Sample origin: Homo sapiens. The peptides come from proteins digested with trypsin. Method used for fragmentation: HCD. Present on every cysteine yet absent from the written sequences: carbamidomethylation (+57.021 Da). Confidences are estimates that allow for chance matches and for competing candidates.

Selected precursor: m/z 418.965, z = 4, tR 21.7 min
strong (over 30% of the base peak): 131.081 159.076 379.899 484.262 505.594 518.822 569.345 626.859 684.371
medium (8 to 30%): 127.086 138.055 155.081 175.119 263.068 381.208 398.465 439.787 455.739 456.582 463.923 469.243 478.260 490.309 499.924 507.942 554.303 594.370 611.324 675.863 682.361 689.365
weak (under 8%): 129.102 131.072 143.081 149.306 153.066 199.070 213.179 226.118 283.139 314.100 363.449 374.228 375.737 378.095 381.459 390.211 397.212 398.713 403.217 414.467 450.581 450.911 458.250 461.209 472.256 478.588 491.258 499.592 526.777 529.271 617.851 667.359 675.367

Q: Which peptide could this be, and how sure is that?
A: SAM(+15.99)DDTGTKRPPKPR
Confidence: 99%

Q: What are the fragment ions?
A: {"175.119": "y1", "594.370": "y5", "375.737": "y6^2", "439.787": "y7^2", "490.309": "y8^2", "518.822": "y9^2", "569.345": "y10^2", "379.899": "y10^3", "626.859": "y11^2", "684.371": "y12^2", "456.582": "y12^3", "505.594": "y13^3", "529.271": "y14^3", "159.076": "b2", "617.851": "y11-H2O^2", "675.367": "y12-H2O^2", "675.863": "y12-NH3^2", "131.081": "a2", "414.467": "precursor-H2O^4", "263.068": "M(+15.99)D internal", "378.095": "M(+15.99)DD internal"}

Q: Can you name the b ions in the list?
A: b2.